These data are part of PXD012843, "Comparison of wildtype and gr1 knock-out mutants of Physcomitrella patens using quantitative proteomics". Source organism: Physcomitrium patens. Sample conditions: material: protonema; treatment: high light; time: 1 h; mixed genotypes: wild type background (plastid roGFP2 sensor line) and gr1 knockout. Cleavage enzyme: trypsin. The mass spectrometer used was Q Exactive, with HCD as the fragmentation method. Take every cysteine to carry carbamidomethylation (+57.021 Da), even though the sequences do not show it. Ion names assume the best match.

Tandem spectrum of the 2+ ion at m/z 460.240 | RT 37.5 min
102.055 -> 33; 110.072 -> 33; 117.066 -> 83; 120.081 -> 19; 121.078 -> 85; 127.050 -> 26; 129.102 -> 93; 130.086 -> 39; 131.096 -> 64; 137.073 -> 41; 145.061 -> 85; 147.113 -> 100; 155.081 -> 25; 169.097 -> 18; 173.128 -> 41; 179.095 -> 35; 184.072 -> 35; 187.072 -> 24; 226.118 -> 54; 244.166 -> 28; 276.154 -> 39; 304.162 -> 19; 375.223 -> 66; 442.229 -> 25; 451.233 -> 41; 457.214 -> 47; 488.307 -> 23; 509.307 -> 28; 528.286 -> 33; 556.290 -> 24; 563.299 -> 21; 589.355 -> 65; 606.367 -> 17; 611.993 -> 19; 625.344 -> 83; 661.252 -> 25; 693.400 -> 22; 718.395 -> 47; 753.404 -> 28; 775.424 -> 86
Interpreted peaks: 147.113 -> y1 +K; 276.154 -> y2 +E; 375.223 -> y3 +V; 488.307 -> y4 +I; 589.355 -> y5 +T; 718.395 -> y6 +E; 775.424 -> y7 +G; 145.061 -> b2 +GS; 129.102 -> y1-H2O; 130.086 -> y1-NH3; 127.050 -> b2-H2O; 184.072 -> b3-H2O; 117.066 -> a2; 451.233 -> prec-H2O++; 187.072 -> int GE; 102.055 -> immonium E
Peptide call: GSGETIVEK
Conf.: firm
Modified residues: none
Elemental formula: C38H66N10O16
Intensity explained: 51%
Backbone bonds with an ion: 7 of 8
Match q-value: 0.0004
Precursor neutral mass: 918.465 Da
Stretches of unproven order: G1-S2